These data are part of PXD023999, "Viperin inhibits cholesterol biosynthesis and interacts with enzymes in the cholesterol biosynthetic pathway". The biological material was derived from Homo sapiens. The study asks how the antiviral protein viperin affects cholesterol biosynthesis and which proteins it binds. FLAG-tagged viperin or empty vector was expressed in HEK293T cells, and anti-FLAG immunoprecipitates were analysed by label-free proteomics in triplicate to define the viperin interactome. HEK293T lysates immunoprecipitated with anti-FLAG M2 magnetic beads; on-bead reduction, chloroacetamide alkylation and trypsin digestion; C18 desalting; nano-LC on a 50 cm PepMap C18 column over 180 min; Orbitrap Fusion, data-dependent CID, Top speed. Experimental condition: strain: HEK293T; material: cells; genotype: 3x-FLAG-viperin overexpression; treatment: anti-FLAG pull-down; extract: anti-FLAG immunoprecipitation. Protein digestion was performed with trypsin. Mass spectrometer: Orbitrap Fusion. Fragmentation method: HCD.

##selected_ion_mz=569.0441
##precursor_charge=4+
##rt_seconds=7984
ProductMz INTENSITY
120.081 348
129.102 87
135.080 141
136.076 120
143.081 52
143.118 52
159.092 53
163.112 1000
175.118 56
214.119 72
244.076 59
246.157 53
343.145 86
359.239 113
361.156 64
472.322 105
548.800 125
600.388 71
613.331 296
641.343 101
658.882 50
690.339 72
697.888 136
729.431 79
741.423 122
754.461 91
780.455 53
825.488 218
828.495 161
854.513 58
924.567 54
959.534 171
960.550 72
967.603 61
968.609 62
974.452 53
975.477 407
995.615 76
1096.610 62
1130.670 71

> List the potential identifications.
C[Carbamidomethyl]TVIGGSGFLGQHMVEQLLAR
Posterior probability: 0.99
Next best: none

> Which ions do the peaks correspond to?
120.081 Imm-F, 175.118 y1, 244.076 b2-18, 246.157 y2, 343.145 b3-18, 359.239 y3, 361.156 b3, 472.322 y4, 548.800 y9(2+), 600.388 y5, 641.343 y11(2+), 697.888 y12(2+), 729.431 y6, 828.495 y7, 959.534 y8, 1096.610 y9

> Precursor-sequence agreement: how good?
Since the calculated m/z is 569.0437, the error works out to +0.7 ppm.